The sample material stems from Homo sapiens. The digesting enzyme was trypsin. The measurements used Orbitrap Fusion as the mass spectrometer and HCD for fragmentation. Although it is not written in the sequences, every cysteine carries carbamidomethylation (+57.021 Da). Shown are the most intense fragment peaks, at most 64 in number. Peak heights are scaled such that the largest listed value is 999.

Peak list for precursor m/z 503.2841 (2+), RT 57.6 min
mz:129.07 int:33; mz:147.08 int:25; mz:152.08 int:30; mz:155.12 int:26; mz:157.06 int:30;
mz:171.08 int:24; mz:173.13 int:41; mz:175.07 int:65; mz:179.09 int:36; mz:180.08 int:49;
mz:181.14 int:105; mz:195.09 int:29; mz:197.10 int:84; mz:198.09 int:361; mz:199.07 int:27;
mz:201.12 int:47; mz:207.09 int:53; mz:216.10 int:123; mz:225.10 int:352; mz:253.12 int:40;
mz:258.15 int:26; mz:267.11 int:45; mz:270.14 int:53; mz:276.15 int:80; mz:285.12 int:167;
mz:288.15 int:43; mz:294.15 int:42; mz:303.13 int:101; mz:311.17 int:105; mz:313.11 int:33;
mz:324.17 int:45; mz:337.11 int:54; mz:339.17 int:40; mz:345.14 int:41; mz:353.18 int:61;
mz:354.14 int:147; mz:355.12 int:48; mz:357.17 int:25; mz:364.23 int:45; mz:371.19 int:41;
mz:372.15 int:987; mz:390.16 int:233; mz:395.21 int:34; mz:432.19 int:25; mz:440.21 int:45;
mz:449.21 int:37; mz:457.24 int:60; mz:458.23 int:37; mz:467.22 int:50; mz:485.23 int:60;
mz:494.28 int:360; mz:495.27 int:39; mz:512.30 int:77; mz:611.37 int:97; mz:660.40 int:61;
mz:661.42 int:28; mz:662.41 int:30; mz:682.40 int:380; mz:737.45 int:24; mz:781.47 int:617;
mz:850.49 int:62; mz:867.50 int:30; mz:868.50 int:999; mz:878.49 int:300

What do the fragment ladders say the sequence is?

The precursor has m/z 503.2841 and charge 2+, which gives a neutral mass of 1004.554 Da.

y fragments, read from the C-terminus, starting with one water and one proton (19.018):
y1 181.14: +162.12 = R(+6.02)
y? 512.30: +331.16 = a gap (residues unknown)
y? 611.37: +99.07 = V
y? 682.40: +71.03 = A
y? 781.47: +99.07 = V
y? 868.50: +87.03 = S
Beyond the last y ion, up to the whole peptide (MH+): 137.06 = H

b ladder (N-terminus first), start = proton (1.007):
b2 225.10: +224.09 = a gap that may be H + S (this step gives no order)
b3 324.17: +99.07 = V
b4 395.21: +71.04 = A
b5 494.28: +99.07 = V

Sequence with mass gaps: HSVAV(331.16 Da)R(+6.02).

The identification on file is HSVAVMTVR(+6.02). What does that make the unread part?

The gap of 331.16 is MTV, calculated 331.157.
Whole peptide: calculated 1004.553 Da, measured 1004.554.

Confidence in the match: 99%
Fragment matches: int(TV-CO) 173.13, y1 181.14, a2 197.10, int(TV) 201.12, b2-H2O 207.09, b2 225.10, int(SVA) 258.15, b3 324.17, y3-NH3 364.23, b4 395.21, b5 494.28, y4-NH3 495.27, y4 512.30, y5 611.37, y6 682.40, y7 781.47, y8-H2O 850.49, y8 868.50